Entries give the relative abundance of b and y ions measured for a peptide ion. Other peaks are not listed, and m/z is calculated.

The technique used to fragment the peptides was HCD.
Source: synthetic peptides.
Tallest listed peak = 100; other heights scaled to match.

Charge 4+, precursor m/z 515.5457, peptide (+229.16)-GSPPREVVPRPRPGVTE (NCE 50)
374.224(100) [b2]
148.060(30) [y1]
287.192(22) [b1]
427.240(19) [b6++]
249.108(15) [y2]
362.719(13) [b5++]
476.774(13) [b7++]
755.405(13) [y7]
526.309(11) [b8++]
502.251(5) [y5]
603.851(5) [y11++]
604.358(4) [b15+++]
435.593(3) [b10+++]
701.412(3) [b11++]
471.276(2) [b3]
504.783(2) [y9++]
554.317(2) [y10++]
574.835(2) [b9++]
668.373(2) [y12++]
467.944(1) [b11+++]
571.335(1) [b14+++]
1008.559(1) [y9]
1051.610(1) [b8]

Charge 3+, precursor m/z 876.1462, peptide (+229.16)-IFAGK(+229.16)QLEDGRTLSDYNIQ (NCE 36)
147.076(100) [y1]
730.929(78) [b9++]
343.254(75) [b1]
1045.586(43) [b15++]
1184.139(42) [b17++]
673.416(38) [b8++]
260.160(35) [y2]
490.323(35) [b2]
552.352(31) [b6++]
1166.580(31) [y10]
561.360(20) [b3]
608.895(20) [b7++]
488.323(18) [b5++]
1460.851(11) [b9]
618.381(9) [b4]
1127.118(8) [b16++]
1142.592(8) [y18++]
759.440(6) [b10++]
1069.058(6) [y17++]
1281.607(6) [y11]
837.491(5) [b11++]
1033.539(5) [y16++]
1005.029(3) [y15++]
1410.650(3) [y12]

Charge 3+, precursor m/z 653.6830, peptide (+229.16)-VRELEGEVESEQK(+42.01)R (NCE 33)
521.790(100) [b7++]
635.846(83) [b9++]
689.358(75) [y5]
818.400(60) [y6]
571.324(48) [b8++]
175.119(37) [y1]
917.469(37) [y7]
428.758(36) [b5++]
743.883(36) [b11++]
473.283(31) [y3]
807.912(29) [b12++]
1103.533(26) [y9]
892.965(21) [b13++]
602.326(20) [y4]
1042.573(19) [b7]
679.362(17) [b10++]
243.174(11) [b2++]
307.695(9) [b3++]
345.224(9) [y2]
457.269(9) [b6++]
856.509(8) [b5]